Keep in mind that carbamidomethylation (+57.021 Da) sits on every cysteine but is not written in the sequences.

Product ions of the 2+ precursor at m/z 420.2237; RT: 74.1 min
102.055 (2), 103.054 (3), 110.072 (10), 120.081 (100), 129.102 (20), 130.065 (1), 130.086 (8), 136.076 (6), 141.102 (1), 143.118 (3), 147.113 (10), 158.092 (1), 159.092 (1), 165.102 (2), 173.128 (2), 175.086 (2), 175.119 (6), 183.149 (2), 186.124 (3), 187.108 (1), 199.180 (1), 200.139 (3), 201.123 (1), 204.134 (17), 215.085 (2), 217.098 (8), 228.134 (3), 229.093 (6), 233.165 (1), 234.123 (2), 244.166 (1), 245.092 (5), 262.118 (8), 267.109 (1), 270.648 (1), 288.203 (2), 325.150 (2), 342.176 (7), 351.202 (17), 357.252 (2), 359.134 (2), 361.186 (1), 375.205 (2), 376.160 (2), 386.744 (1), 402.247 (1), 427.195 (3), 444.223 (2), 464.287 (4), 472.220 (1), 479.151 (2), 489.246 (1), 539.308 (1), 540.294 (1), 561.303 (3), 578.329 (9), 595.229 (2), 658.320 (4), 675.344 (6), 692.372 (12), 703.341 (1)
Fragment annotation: 147.11 is y1 +K, 204.13 is y2 +G, 351.20 is y3 +F, 464.29 is y4 +L, 578.33 is y5 +N, 692.37 is y6 +N, 262.12 is b2 +FN, 376.16 is b3 +N, 489.25 is b4 +L, 129.10 is y1-H2O, 130.09 is y1-NH3, 186.12 is y2-H2O, 187.11 is y2-NH3, 561.30 is y5-NH3, 675.34 is y6-NH3, 245.09 is b2-NH3, 359.13 is b3-NH3, 472.22 is b4-NH3, 234.12 is a2, 200.14 is internal-NL-CO, 228.13 is internal-NL, 229.09 is internal-NN, 342.18 is internal-NNL, 375.21 is internal-NLF, 120.08 is immonium F
Plausible peptides:
- FNNLFGK - confident
PTMs: none
Monoisotopic mass: 838.4337 Da
Precursor mass error: -1.1 ppm
Explained intensity: 75%
Cleavages seen: 6 of 6
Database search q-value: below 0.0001
Protein's organism: Mus musculus
Neutral mass: 838.433 Da

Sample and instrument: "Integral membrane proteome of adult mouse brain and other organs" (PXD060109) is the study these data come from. The sample derives from Mus musculus. Conditions of this sample: genotype: wild type; material: lung; extract: integral membrane fraction (carbonate-extracted); time: adult. Protease: trypsin.